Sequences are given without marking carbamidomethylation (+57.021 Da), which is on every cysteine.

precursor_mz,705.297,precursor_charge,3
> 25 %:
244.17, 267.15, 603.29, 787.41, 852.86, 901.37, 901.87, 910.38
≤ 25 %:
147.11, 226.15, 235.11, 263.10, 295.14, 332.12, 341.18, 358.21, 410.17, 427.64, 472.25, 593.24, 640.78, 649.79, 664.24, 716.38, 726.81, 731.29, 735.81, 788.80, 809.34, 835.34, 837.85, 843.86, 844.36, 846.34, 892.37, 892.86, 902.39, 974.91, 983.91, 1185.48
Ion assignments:
y1	147.11
y2	244.17
y3	358.21
y4	472.25
y5	603.29
y6	716.38
y7	787.41
y11	1185.48
y11++	593.24
y12++	649.79
y14++	735.81
y15++	809.34
y16++	852.86
y17++	910.38
y18++	983.91
b2	295.14
b3	410.17
y2-H2O	226.15
y3-NH3	341.18
y12-H2O++	640.78
y14-H2O++	726.81
y16-H2O++	843.86
y16-NH3++	844.36
y17-H2O++	901.37
y17-NH3++	901.87
y18-H2O++	974.91
a2	267.15
internal SF	235.11
internal FD	263.10
Call: FFDSFGDLSSADAIMNNPK and a calcium ion in place of two protons (+37.947 Da), position not fixed by the fragments (prob. 0.90)
Observed mass: 2112.869 Da

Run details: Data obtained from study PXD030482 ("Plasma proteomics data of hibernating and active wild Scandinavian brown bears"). The origin of the sample is Ursus arctos arctos. Peptides were generated by digestion with trypsin. Acquisition: HCD on Q Exactive HF.